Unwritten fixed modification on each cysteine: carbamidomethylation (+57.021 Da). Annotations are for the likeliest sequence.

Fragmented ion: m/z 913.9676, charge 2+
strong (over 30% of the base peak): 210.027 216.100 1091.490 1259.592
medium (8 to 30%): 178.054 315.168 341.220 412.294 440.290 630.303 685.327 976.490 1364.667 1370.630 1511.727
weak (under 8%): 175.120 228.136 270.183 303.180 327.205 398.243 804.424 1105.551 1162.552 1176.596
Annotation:
- 175.12: y1
- 228.14: internal VQ
- 270.18: internal VIG
- 303.18: y2
- 341.22: b4
- 398.24: internal IGVQ
- 412.29: a5
- 440.29: b5
- 630.30: y12^2+
- 685.33: y13-18^2+
- 804.42: y7
- 976.49: y9
- 1091.49: y10
- 1162.55: y11
- 1259.59: y12
- 1370.63: y13-17
Assignment: AVIGVQPAN[Deamidated]GDETASLQR
Reliability: fairly confident
Modifications: deamidation on N9
Bonds covered: 9 of 17
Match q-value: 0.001
Neutral mass: 1825.921 Da
Order not fixed by the main ion series: A1-G4, G10-D11, E12-L16

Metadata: The digest was prepared with trypsin. Spectrometer: Q Exactive.